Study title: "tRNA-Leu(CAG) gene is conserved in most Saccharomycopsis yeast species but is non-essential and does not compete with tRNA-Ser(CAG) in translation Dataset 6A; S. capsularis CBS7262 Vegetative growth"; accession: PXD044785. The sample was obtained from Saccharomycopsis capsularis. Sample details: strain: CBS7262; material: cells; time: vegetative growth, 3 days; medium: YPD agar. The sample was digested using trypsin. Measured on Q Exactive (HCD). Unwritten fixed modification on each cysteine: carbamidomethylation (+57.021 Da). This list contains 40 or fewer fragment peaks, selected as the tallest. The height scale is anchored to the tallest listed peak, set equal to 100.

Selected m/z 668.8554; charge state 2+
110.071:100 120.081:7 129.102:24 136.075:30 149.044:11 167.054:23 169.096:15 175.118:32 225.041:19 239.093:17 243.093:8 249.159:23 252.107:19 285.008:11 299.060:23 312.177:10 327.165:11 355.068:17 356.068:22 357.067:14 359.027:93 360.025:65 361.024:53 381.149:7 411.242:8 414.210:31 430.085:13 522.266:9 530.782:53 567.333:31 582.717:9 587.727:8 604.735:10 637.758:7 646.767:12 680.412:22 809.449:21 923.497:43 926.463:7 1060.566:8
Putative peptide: YLHNE(me)VGVVHR
Confidence in the match: 45%
Measured neutral mass: 1335.696 Da
Peak identities: 110.071 (Imm-H) | 136.075 (Imm-Y) | 175.118 (y1) | 249.159 (a2) | 252.107 (int. HN) | 312.177 (y2) | 411.242 (y3) | 414.210 (b3) | 522.266 (y9-NH3^2) | 530.782 (y9^2) | 567.333 (y5) | 809.449 (y7) | 923.497 (y8) | 926.463 (b8) | 1060.566 (y9)